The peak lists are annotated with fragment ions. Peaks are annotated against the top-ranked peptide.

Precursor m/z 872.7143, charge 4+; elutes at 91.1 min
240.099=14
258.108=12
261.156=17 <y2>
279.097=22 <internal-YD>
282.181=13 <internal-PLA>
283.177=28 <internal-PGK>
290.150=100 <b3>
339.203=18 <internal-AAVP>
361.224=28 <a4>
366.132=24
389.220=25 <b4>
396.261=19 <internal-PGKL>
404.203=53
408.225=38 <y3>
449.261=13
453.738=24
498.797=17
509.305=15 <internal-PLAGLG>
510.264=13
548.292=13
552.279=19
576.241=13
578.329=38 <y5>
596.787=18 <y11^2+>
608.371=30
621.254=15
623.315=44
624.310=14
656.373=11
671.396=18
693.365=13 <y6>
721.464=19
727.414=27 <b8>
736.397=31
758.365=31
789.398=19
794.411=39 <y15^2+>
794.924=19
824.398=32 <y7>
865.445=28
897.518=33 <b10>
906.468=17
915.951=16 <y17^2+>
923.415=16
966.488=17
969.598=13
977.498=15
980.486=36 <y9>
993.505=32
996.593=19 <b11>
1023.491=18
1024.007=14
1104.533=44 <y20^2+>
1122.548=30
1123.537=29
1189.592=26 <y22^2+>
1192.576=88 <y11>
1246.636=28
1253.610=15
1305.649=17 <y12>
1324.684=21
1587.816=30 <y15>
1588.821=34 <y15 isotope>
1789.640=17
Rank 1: FAAVPLAGLGVIGIYDVNEPGKLPDGVMDGIFNK as its M+1 isotope (prob. 0.85)
PTMs: none
Monoisotopic mass: 3485.8269 Da
Intensity explained: 52%
Bond coverage: 17 of 33

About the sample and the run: Protease for the digest: trypsin. Fragmentation used: HCD.